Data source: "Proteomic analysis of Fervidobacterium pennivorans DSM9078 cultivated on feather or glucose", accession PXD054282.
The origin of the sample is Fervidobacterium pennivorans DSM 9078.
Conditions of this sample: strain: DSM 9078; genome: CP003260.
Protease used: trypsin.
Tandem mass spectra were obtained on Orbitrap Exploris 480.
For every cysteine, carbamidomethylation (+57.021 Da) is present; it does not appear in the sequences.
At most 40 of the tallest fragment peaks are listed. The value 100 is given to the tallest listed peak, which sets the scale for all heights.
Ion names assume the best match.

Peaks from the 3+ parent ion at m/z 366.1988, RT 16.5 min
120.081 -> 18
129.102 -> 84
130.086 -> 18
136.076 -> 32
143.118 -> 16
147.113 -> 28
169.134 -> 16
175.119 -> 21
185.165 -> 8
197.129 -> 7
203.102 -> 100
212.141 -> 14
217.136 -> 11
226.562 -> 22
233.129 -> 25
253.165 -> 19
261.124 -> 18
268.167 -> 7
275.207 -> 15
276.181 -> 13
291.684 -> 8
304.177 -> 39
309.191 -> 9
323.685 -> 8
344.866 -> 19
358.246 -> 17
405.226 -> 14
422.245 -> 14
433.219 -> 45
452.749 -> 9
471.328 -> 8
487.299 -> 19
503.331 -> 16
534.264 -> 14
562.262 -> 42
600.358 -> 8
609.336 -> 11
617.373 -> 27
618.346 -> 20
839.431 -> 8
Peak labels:
- 129.102: y1-18
- 433.219: b3
- 562.262: b4
- 304.177: b2
- 147.113: y1
- 344.866: p-64^3
- 120.081: F immonium
- 130.086: y1-17
- 358.246: y3-64
- 275.207: y2
- 534.264: a4
- 405.226: a3
- 422.245: y3
- 276.181: a2
- 471.328: y4-64
- 323.685: y5-18^2
- 268.167: y4^2
Best candidate: RFEELM(ox)KK
Conf.: 85%
Lower-ranked matches: RFEEIM(ox)KK (confidence 15%)
Mass alone cannot separate the I and L versions.
Modified residues: oxidation on M6 | Explained intensity: 48% | Bond coverage: 6 of 7 | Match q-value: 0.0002 | Protein's organism: Fervidobacterium pennivorans